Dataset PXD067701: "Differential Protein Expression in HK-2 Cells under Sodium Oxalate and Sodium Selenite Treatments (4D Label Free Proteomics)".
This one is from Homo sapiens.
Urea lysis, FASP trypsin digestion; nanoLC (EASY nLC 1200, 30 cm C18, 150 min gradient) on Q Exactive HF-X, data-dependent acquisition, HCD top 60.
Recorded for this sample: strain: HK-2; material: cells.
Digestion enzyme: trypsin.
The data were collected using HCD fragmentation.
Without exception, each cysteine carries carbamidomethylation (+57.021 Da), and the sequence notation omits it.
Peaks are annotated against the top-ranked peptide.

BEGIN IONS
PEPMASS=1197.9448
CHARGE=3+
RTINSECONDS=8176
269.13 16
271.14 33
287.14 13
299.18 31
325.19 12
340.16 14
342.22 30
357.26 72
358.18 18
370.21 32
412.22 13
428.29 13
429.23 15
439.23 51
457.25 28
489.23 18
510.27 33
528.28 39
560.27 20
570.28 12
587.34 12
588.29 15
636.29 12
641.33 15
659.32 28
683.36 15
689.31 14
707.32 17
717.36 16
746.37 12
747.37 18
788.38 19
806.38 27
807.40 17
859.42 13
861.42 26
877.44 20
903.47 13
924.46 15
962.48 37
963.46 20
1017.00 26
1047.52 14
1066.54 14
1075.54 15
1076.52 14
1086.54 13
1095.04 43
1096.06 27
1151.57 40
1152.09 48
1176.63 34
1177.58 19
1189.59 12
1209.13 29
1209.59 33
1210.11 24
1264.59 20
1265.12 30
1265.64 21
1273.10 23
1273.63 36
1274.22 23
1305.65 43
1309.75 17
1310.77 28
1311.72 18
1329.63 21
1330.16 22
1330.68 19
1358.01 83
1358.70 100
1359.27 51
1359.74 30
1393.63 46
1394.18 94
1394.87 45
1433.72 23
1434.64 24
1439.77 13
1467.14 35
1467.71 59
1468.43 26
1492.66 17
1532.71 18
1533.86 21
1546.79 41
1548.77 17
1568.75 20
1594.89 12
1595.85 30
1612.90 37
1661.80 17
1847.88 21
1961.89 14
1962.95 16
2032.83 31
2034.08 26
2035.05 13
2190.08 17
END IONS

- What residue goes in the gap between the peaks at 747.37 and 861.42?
  Here the gap is 114.05, a match for asparagine (N) with its residue mass of 114.04.

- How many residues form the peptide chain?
  35 residues in total.

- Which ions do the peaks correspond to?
  - y3, 357.26
- y5, 587.34
- y6, 747.37
- y7, 861.42
- y8, 962.48
- y9, 1075.54
- y11, 1305.65
- y12, 1433.72
- y12 2+, 717.36
- y13, 1546.79
- y16, 1847.88
- y16 2+, 924.46
- y18 2+, 1017.00
- y19 2+, 1066.54
- y20 2+, 1095.04
- y21 2+, 1151.57
- y23 2+, 1273.10
- b4, 299.18
- b5, 370.21
- b6, 457.25
- b7, 528.28
- b8, 659.32
- b9, 806.38
- b10, 877.44
- b12, 1047.52
- y20-NH3 2+, 1086.54
- y23-NH3 2+, 1264.59
- b6-H2O, 439.23
- b7-H2O, 510.27
- b9-H2O, 788.38
- b10-H2O, 859.42

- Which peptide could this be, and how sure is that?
  AVAGASAMFAGLQDLGVANGEDLKETLTNCTEPLK, probability 99%

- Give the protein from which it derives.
  Isoform 2 of Negative elongation factor B (NELFB, Q8WX92-2), residues 42 to 76.

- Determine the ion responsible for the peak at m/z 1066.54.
  m/z 1066.54 is identified as y19 2+, representing the last 19 residues (VANGEDLKETLTNCTEPLK), charge 2+.

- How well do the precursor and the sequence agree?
  Theoretical m/z = 1197.9272, thus error = +14.7 ppm.